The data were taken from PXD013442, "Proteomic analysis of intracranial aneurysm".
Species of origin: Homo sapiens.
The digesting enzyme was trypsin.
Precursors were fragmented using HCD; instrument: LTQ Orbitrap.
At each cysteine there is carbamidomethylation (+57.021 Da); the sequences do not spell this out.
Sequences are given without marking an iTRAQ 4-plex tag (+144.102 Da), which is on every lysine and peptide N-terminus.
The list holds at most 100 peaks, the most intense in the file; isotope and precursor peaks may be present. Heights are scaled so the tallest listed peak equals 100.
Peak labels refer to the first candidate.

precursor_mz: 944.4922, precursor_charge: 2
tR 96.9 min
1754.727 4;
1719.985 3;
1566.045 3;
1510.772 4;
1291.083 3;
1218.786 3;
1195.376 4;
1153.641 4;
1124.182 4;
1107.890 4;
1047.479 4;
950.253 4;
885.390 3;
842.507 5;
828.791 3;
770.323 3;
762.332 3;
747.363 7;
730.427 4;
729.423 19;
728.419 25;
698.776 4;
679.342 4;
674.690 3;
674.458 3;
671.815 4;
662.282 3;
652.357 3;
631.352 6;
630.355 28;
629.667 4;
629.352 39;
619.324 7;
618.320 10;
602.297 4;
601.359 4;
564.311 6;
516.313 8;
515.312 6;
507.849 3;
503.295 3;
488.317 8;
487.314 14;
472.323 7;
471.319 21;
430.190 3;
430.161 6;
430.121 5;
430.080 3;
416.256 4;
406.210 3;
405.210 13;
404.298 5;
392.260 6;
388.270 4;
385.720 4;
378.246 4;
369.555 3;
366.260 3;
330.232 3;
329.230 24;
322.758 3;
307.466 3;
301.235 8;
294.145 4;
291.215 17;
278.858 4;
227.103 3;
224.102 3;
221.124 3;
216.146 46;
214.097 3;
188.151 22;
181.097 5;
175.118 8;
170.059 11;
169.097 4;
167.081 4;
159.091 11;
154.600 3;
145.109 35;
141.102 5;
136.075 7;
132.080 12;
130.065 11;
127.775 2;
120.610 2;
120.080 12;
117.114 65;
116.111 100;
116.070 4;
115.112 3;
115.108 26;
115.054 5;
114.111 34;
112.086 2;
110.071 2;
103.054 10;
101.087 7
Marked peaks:
- y1, 175.12
- y3, 405.21
- y5, 618.32
- y6, 747.36
- y8, 1047.48
- b1, 216.15
- b2, 329.23
- b3, 515.31
- b4, 629.35
- b5, 728.42
- a1, 188.15
- a2, 301.24
- a3, 487.31
- a4, 601.36
- Imm-R-NH3, 112.09
- Imm-W, 159.09
- intact tag, 145.11
- reporter, 114.11
- reporter, 115.11
- reporter, 115.11
- reporter, 116.11
- reporter, 117.11
- b2 13C, 330.23
- y3 13C, 406.21
- a3 13C, 488.32
- y5 13C, 619.32
- b4 13C, 630.36
- b5 13C, 729.42
- b5 13C2, 730.43
Match: AIWNVINWENVTER (firm, 99%)
Modifications: only the fixed ones | Monoisotopic mass: 1886.9761 Da | Precursor error: -3.3 ppm | Share of listed intensity explained: 63% | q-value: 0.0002 | Protein match: Superoxide dismutase [Mn], mitochondrial (SOD2, P04179) | Location: 203-216 | Species: Homo sapiens | Precursor neutral mass: 1886.970 Da